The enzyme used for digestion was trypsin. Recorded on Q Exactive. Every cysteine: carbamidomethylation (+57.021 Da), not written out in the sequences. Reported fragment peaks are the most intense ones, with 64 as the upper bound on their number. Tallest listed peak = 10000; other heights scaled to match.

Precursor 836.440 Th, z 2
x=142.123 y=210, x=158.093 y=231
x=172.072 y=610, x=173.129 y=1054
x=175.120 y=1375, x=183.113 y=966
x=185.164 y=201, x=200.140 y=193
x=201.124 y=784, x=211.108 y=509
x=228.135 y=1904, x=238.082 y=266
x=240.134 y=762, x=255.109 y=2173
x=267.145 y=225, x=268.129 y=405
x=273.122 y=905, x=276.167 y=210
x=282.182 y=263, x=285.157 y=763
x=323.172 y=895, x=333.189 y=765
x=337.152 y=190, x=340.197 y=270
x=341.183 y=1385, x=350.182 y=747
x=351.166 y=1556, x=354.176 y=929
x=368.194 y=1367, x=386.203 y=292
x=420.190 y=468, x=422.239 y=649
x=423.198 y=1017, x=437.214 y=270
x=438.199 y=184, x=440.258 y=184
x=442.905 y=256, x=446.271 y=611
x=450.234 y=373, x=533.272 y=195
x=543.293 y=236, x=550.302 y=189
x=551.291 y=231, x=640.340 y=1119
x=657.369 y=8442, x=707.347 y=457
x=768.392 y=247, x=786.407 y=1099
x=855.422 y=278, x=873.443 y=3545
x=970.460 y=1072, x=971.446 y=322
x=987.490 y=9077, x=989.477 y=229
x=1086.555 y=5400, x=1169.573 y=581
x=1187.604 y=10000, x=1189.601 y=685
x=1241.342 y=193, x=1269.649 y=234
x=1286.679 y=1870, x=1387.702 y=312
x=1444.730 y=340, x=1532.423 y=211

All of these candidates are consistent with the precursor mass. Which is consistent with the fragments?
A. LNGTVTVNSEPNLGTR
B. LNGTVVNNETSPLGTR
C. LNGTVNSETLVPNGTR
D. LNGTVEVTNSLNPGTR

(A)
Matched b and y ion counts: 15 for A, 11 for B, 10 for C and 11 for D.

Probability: 99%
Marked peaks:
* 158.09 = y1-NH3
* 172.07 = int NG
* 173.13 = int TV-CO
* 175.12 = y1
* 183.11 = int TV-H2O
* 200.14 = a2
* 201.12 = int TV
* 211.11 = b2-NH3
* 228.14 = b2
* 255.11 = int NGT-H2O
* 267.15 = b3-H2O
* 268.13 = b3-NH3
* 273.12 = int NGT
* 276.17 = y2
* 285.16 = b3
* 333.19 = y3
* 368.19 = b4-H2O
* 386.20 = b4
* 446.27 = y4
* 543.29 = y5-NH3
* 640.34 = y6-NH3
* 657.37 = y6
* 768.39 = y7-H2O
* 786.41 = y7
* 855.42 = y8-H2O
* 873.44 = y8
* 970.46 = y9-NH3
* 987.49 = y9
* 1086.56 = y10
* 1187.60 = y11
* 1269.65 = y12-NH3
* 1286.68 = y12
* 1444.73 = y14